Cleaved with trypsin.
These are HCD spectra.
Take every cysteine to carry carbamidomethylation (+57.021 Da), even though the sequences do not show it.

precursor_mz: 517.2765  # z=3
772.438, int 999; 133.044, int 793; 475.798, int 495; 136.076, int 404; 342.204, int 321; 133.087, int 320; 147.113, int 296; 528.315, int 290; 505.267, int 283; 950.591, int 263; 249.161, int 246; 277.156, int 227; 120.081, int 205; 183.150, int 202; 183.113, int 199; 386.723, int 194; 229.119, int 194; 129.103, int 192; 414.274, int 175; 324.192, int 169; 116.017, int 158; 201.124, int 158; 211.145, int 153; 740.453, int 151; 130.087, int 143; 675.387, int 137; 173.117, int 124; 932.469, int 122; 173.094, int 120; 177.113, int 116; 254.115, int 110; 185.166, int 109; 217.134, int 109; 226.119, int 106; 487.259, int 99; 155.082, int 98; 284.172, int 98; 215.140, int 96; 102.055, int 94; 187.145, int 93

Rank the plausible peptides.
EVIYICPFNGPIK [99%]

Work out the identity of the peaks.
- a1, 102.055
- immonium F, 120.081
- y1-H2O, 129.103
- y1-NH3, 130.087
- immonium C(cam), 133.044
- immonium Y, 136.076
- y1, 147.113
- internal-GP, 155.082
- internal-PI-CO, 183.150
- a2, 201.124
- internal-PI, 211.145
- b2, 229.119
- internal-IY-CO, 249.161
- internal-IY, 277.156
- b3-H2O, 324.192
- b3, 342.204
- y7(2+), 386.723
- y4, 414.274
- b4-H2O, 487.259
- b4, 505.267
- y5, 528.315
- y6, 675.387
- y7, 772.438
- y8, 932.469

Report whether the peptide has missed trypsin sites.
Zero.

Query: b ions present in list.
b2, b3 and b4.